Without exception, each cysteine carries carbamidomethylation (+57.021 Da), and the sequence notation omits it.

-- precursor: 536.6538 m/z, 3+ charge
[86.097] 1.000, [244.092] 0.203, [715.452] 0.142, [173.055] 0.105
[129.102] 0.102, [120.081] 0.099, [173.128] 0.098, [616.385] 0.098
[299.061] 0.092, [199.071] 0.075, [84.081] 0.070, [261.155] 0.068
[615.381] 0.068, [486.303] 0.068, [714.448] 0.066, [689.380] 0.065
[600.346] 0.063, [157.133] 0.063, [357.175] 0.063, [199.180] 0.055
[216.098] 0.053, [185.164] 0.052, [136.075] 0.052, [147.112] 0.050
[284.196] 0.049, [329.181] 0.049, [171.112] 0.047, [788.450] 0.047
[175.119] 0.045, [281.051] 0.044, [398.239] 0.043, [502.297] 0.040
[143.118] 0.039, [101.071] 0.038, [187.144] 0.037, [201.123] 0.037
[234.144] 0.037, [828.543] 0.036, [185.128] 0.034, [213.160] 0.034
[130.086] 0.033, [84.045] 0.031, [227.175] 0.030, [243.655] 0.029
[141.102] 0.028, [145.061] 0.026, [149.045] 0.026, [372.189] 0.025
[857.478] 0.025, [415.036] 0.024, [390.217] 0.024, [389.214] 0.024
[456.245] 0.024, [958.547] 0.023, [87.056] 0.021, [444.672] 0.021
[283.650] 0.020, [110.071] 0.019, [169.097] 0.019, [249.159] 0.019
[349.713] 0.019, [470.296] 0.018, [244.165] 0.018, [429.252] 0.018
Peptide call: IKDLIPASGINPLTR (strong, 90%)
Formula: C72H126N20O21
Monoisotopic mass: 1606.9406 Da
Backbone bonds with an ion: 5 of 14
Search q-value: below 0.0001
From protein: Serpin domain-containing protein (TRIADDRAFT_63332, B3S279)
Position in protein: 123-137
Measured neutral mass: 1606.940 Da
Stretches of unproven order: I1-L4, I5-A7, S8-I10, P12-T14
Peak identities: 84.081 K-NH3 immonium; 86.097 L/I immonium; 87.056 N immonium; 175.119 y1; 216.098 int ASG; 243.655 y4++; 329.181 int ASGI; 372.189 int SGIN; 456.245 y9-NH3++; 470.296 b4; 486.303 y4; 600.346 y5; 857.478 y8

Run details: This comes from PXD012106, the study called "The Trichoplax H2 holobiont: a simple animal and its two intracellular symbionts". The sample originates from Trichoplax sp. H2. Protein cleavage by trypsin. Peptides were fragmented with HCD and the spectra were recorded on Q Exactive.